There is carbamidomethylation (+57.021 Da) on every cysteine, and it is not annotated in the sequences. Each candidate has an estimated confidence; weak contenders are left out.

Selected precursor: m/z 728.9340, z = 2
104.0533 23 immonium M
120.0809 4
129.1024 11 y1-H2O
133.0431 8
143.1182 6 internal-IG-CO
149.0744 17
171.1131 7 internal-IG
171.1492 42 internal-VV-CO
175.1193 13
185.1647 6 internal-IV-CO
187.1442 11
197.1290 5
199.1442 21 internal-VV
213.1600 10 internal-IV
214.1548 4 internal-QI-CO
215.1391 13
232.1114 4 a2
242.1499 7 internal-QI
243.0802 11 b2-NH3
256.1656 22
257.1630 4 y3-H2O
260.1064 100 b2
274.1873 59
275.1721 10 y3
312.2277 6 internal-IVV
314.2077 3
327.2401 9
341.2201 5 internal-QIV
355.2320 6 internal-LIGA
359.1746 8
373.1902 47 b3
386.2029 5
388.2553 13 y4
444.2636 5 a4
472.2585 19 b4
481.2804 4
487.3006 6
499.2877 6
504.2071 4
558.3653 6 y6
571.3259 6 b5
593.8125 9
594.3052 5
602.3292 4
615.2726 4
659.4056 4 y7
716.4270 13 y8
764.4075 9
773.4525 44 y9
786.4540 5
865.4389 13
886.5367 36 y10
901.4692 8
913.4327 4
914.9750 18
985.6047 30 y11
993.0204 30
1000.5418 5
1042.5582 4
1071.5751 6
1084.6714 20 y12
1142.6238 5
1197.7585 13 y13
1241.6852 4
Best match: MQIVVIGGTGLIGAK
Estimated probability: 0.99
Formula: C65H117N17O18S | Precursor mass error: +3.5 ppm | Cleavages seen: 10 of 14 | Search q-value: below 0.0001 | Protein match: NAD(P)-binding domain-containing protein (FRAAL3819, Q0RJ51) | Position in protein: 1-15 | Species: Frankia alni | Order taken from the database: M1-Q2, G10-L11, G13-K15
Probably mixed in: TIVAAVDAIDAGIAR (2+, m/z 728.41): y1 175.12, b2 215.14, b3 314.21, y5 487.30, y6 602.33, y9 901.47, y10 1000.54, y11 1071.58, y12 1142.62, y13 1241.69

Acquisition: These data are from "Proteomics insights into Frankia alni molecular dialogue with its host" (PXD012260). Sample species: Frankia alni ACN14a. The sample: strain: ACN14a. The proteins were cleaved with trypsin. The instrument in this experiment was Q Exactive.